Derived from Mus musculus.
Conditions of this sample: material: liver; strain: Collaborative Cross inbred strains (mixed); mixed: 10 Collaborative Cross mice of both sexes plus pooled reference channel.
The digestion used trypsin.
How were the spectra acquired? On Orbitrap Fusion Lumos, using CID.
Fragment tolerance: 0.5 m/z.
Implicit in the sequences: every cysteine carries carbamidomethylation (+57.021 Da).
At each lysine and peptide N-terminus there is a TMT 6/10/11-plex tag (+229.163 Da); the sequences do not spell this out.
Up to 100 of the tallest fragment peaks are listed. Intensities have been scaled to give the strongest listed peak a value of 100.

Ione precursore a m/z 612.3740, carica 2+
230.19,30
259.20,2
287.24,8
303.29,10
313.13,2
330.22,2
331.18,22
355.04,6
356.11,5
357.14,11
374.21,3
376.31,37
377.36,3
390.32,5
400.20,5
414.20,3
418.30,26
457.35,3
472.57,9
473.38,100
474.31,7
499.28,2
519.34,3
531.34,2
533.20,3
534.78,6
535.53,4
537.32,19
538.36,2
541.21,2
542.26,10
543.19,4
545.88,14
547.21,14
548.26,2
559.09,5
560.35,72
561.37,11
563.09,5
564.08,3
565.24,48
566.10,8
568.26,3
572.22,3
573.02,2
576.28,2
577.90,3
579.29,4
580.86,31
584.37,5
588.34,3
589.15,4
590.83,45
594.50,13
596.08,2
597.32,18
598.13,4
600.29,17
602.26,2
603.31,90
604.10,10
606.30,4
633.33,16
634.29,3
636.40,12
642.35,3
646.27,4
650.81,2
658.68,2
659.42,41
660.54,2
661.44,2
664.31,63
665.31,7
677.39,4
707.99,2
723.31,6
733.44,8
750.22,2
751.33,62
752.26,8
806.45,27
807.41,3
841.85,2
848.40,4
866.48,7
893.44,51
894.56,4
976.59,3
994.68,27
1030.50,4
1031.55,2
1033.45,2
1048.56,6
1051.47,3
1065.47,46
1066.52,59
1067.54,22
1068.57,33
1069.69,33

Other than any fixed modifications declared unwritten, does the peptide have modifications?
Modifications to report: none.

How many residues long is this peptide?
Residues: 7.

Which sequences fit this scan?
TSFVSPK
Conf.: 0.99

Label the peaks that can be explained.
376.31 is y1, 473.38 is y2, 560.35 is y3, 659.42 is y4, 806.45 is y5, 893.44 is y6, 331.18 is b1, 418.30 is b2, 565.24 is b3, 664.31 is b4, 751.33 is b5, 848.40 is b6, 542.26 is y3-H2O, 642.35 is y4-NH3, 400.20 is b2-H2O, 547.21 is b3-H2O, 646.27 is b4-H2O, 733.44 is b5-H2O, 303.29 is a1, 390.32 is a2, 537.32 is a3, 636.40 is a4, 603.31 is prec-H2O(2+), 377.36 is y1+i, 474.31 is y2+i, 543.19 is y3-H2O+i, 561.37 is y3+i, 566.10 is b3+i, 660.54 is y4+i, 665.31 is b4+i, 752.26 is b5+i, 807.41 is y5+i, 894.56 is y6+i

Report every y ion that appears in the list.
y1, y2, y3, y4, y5 and y6.

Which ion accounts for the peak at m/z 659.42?
Peak at m/z 659.42, assigned y4: the last 4 residues (VSPK), charge 1+.

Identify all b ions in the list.
b1, b2, b3, b4, b5 and b6.

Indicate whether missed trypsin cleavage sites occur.
None were missed.